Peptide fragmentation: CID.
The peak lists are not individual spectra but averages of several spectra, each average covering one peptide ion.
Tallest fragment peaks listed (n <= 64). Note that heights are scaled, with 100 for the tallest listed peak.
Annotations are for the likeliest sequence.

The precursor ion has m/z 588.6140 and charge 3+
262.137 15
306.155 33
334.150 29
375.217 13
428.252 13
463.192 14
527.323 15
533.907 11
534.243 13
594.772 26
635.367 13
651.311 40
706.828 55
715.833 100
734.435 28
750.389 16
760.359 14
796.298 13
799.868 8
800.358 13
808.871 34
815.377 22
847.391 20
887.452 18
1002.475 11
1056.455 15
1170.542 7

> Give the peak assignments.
{"y2 +DK": 262.137, "y3 +I": 375.217, "y5 +FL": 635.367, "y6 +D": 750.389, "y7 +H": 887.452, "y8 +D": 1002.475, "y10^2 +DA": 594.772, "y11^2 +L": 651.311, "y12^2 +E": 715.833, "y13^2 +W": 808.871, "b2 +FW": 334.150, "b3 +E": 463.192, "y12-H2O^2": 706.828, "y13-H2O^2": 799.868, "a2": 306.155, "y13-H2O^2 13C": 800.358}

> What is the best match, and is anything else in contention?
FWELDADHDFLIDK
Confidence: 99%

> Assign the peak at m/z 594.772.
m/z: 594.772 | Ion: y10^2 | Description: the last 10 residues (DADHDFLIDK), charge 2+

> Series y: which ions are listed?
y2, y3, y5, y6, y7, y8, y10, y11, y12 and y13.

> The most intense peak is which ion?
The peak at m/z 715.833 belongs to y12^2, i.e. the last 12 residues (ELDADHDFLIDK), charge 2+.

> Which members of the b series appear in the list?
b2 and b3.